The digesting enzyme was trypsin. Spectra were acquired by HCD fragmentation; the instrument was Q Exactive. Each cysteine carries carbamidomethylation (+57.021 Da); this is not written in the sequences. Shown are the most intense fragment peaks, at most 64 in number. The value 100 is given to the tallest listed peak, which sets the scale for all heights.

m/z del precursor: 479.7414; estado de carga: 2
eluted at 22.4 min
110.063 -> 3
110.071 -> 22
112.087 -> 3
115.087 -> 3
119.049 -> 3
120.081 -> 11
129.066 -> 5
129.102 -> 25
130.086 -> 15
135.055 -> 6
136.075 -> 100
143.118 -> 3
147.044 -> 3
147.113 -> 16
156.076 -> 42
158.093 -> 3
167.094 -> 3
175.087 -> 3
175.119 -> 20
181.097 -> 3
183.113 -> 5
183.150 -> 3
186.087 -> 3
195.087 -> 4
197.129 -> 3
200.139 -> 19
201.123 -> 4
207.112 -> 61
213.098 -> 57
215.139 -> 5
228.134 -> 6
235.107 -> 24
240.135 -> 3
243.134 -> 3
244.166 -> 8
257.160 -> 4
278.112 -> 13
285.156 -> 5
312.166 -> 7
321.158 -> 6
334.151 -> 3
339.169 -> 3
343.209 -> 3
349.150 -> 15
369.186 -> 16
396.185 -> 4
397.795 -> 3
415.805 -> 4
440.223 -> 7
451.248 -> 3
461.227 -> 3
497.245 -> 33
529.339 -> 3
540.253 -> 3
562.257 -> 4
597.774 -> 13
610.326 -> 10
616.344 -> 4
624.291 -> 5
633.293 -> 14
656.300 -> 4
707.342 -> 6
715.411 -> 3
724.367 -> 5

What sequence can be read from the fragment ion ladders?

The neutral mass is 957.468 Da for the 2+ precursor at m/z 479.7414.

Start at 19.018 (water plus a proton) and follow the y series from the C-terminus:
y1 156.076: +137.058 = H
y2 213.098: +57.022 = G
y3 312.166: +99.068 = V
y4 369.186: +57.020 = G
y5 440.223: +71.037 = A
y6 497.245: +57.022 = G
y7 610.326: +113.081 = L/I
y8 724.367: +114.041 = N
Intact peptide (MH+) less the final y ion: 234.11 = perhaps A + Y, or F + S, or H + P (order unknown)

b series, read from the N-terminus, beginning at a proton (1.007):
b2 235.107: +234.100 = perhaps A + Y, or F + S, or H + P (order unknown)
b3 349.150: +114.043 = N

What the steps support is <gap 234.100>NLGAGVGH; they leave the rest open. L stands for leucine or isoleucine, which have the same mass.

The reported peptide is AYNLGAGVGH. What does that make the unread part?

Gap 234.100 -> AY (234.100)
Whole peptide: calculated 957.467 Da, measured 957.468.

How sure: 99%
Interpreted peaks:
156.076 → y_1+
213.098 → y_2+
312.166 → y_3+
369.186 → y_4+
440.223 → y_5+
497.245 → y_6+
610.326 → y_7+
724.367 → y_8+
235.107 → b_2+
349.150 → b_3+
195.087 → y_2-H2O+
707.342 → y_8-NH3+
207.112 → a_2+
321.158 → a_3+
129.066 → int(GA)
186.087 → int(GAG)
200.139 → int(NL-CO)
228.134 → int(NL)
278.112 → int(YN)
285.156 → int(NLG)
110.071 → immonium H
136.075 → immonium Y